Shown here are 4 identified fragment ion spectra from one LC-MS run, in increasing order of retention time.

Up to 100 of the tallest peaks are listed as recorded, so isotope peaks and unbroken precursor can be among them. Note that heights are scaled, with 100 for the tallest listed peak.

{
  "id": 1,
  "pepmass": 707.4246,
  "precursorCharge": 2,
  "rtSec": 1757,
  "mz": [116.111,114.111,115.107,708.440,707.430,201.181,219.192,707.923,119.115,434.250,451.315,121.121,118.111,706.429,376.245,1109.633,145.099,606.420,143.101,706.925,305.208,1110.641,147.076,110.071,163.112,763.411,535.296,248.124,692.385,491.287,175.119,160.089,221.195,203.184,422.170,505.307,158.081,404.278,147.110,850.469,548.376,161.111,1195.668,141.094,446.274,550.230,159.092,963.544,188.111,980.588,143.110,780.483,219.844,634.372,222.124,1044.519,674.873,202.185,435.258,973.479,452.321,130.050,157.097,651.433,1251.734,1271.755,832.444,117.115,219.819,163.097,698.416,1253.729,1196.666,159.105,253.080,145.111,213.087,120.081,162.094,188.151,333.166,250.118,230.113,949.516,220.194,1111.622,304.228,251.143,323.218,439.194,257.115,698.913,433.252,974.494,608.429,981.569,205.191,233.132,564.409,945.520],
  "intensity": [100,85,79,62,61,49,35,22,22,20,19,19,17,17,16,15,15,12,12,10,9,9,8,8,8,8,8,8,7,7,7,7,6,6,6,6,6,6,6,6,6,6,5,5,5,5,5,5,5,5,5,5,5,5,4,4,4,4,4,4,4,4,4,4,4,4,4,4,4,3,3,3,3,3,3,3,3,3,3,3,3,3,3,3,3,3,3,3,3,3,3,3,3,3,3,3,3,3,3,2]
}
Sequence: [iTRAQ8plex]-ETVESLK[iTRAQ8plex]
Reliability: 98%
Next best: none
Error: +0.7 ppm; Residues the ladder does not order: none
Peak labels:
- 451.32: y1
- 564.41: y2
- 651.43: y3
- 780.48: y4
- 980.59: y6
- 434.25: b1
- 535.30: b2
- 634.37: b3
- 763.41: b4
- 963.54: b6
- 832.44: b5-H2O
- 945.52: b6-H2O
- 698.42: parent-H2O 2+
- 114.11: reporter ion
- 115.11: reporter ion
- 116.11: reporter ion
- 117.12: reporter ion
- 118.11: reporter ion
- 119.12: reporter ion
- 121.12: reporter ion
- 452.32: y1 13C
- 698.91: parent-H2O 2+ 13C

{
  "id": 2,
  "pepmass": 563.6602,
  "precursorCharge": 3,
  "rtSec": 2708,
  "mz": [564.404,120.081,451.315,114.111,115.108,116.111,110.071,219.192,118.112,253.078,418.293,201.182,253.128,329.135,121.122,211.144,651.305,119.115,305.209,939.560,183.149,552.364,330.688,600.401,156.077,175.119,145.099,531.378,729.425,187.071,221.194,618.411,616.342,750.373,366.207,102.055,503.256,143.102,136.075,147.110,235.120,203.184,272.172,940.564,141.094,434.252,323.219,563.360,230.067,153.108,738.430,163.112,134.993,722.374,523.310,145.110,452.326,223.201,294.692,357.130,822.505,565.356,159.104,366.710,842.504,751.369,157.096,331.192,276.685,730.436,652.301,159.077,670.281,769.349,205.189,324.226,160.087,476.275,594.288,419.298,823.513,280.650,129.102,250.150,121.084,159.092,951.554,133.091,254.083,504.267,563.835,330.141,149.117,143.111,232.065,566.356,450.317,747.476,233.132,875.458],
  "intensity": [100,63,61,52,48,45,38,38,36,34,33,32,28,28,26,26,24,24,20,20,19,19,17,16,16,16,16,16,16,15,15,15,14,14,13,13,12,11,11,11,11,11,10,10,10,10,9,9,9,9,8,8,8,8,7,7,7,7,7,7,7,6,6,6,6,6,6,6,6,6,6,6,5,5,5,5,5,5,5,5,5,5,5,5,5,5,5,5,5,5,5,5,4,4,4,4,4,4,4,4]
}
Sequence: [iTRAQ8plex]-LLSFGEGETK[iTRAQ8plex]
Reliability: 99%
Next best: none
Error: -1.1 ppm; Residues the ladder does not order: F4-G5, G7-E8
Peak labels:
- 451.32: y1
- 552.36: y2
- 276.69: y2 2+
- 738.43: y4
- 418.29: b1
- 531.38: b2
- 618.41: b3
- 822.51: b5
- 951.55: b6
- 600.40: b3-H2O
- 747.48: b4-H2O
- 102.06: imm(E)
- 305.21: whole tag
- 114.11: reporter ion
- 115.11: reporter ion
- 116.11: reporter ion
- 118.11: reporter ion
- 119.12: reporter ion
- 121.12: reporter ion
- 419.30: b1 13C
- 823.51: b5 13C

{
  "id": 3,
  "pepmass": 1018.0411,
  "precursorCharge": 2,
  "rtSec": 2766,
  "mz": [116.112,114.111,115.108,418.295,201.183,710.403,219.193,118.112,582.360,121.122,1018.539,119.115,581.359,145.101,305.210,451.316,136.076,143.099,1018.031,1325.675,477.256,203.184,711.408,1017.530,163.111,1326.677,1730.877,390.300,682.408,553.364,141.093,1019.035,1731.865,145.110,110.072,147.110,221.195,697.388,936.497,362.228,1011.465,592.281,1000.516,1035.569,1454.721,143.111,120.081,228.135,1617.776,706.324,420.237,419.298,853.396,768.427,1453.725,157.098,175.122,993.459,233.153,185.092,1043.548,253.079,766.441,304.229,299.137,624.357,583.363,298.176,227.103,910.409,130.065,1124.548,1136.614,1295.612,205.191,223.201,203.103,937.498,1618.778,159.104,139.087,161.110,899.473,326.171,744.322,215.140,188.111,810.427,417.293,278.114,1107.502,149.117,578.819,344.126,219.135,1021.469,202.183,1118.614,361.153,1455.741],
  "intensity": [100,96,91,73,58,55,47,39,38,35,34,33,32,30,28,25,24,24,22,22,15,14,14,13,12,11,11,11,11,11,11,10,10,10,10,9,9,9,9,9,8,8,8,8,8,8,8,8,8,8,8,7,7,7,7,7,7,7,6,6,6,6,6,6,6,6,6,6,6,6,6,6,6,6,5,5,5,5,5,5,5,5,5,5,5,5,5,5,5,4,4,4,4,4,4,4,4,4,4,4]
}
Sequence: [iTRAQ8plex]-LYEPEVTMADMK[iTRAQ8plex]
Reliability: 99%
Next best: none
Error: +2.4 ppm; Residues the ladder does not order: P4-E5
Peak labels:
- 451.32: y1
- 582.36: y2
- 697.39: y3
- 768.43: y4
- 899.47: y5
- 1000.52: y6
- 1325.68: y9
- 1454.72: y10
- 1617.78: y11
- 418.30: b1
- 581.36: b2
- 710.40: b3
- 936.50: b5
- 1035.57: b6
- 1136.61: b7
- 1453.73: b10
- 1118.61: b7-H2O
- 390.30: a1
- 553.36: a2
- 682.41: a3
- 326.17: internal PEV
- 136.08: imm(Y)
- 305.21: whole tag
- 114.11: reporter ion
- 115.11: reporter ion
- 116.11: reporter ion
- 118.11: reporter ion
- 119.12: reporter ion
- 121.12: reporter ion
- 419.30: b1 13C
- 583.36: y2 13C
- 711.41: b3 13C
- 937.50: b5 13C
- 1326.68: y9 13C
- 1618.78: y11 13C

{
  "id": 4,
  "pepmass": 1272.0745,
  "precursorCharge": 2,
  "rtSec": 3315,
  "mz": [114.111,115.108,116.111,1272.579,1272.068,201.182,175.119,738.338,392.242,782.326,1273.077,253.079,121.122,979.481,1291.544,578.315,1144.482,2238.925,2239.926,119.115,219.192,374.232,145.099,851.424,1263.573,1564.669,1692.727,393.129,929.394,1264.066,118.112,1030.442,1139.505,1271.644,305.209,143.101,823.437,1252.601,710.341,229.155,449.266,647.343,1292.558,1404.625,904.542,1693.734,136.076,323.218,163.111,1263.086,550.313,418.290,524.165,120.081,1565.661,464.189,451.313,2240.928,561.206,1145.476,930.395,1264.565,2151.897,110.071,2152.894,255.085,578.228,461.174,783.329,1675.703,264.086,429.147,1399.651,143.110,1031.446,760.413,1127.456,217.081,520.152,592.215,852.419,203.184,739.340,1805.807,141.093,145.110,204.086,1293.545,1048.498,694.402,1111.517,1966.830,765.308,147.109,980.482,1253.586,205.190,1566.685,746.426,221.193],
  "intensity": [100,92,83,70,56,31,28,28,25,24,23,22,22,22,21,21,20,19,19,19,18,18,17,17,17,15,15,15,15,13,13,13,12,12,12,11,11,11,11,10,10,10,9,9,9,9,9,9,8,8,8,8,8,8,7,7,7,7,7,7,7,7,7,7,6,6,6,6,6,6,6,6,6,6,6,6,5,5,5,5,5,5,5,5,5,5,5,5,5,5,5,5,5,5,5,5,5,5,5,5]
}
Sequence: [iTRAQ8plex]-SGEC[Carbamidomethyl]IQC[Carbamidomethyl]LFNTFGFNC[Carbamidomethyl]ER
Reliability: 99%
Next best: none
Error: -0.1 ppm; Residues the ladder does not order: G13-F14, C16-E17
Peak labels:
- 175.12: y1
- 464.19: y3
- 578.23: y4
- 782.33: y6
- 929.39: y7
- 1030.44: y8
- 1144.48: y9
- 1291.54: y10
- 1404.63: y11
- 1564.67: y12
- 1692.73: y13
- 1805.81: y14
- 2151.90: y17
- 392.24: b1
- 449.27: b2
- 578.32: b3
- 738.34: b4
- 851.42: b5
- 979.48: b6
- 1139.51: b7
- 1252.60: b8
- 1399.65: b9
- 561.21: y4-NH3
- 1127.46: y9-NH3
- 1675.70: y13-NH3
- 550.31: a3
- 710.34: a4
- 1111.52: a7
- 1263.57: parent-NH3 2+
- 1272.07: parent 2+
- 114.11: reporter ion
- 115.11: reporter ion
- 116.11: reporter ion
- 118.11: reporter ion
- 119.12: reporter ion
- 121.12: reporter ion
- 739.34: b4 13C
- 783.33: y6 13C
- 930.40: y7 13C
- 980.48: b6 13C
- 1031.45: y8 13C
- 1145.48: y9 13C
- 1264.07: parent-NH3 2+ 13C
- 1264.57: parent-NH3 2+ 13C2
- 1272.58: parent 2+ 13C
- 1273.08: parent 2+ 13C2
- 1292.56: y10 13C
- 1565.66: y12 13C
- 1693.73: y13 13C
- 2152.89: y17 13C

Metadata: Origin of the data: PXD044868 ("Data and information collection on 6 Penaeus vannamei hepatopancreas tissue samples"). This sample is of Penaeus vannamei origin. Conditions of this sample: material: hepatopancreas; treatment: white spot syndrome virus infection; time: 12 h post infection. Cleavage enzyme: trypsin. The spectra were recorded on Q Exactive HF.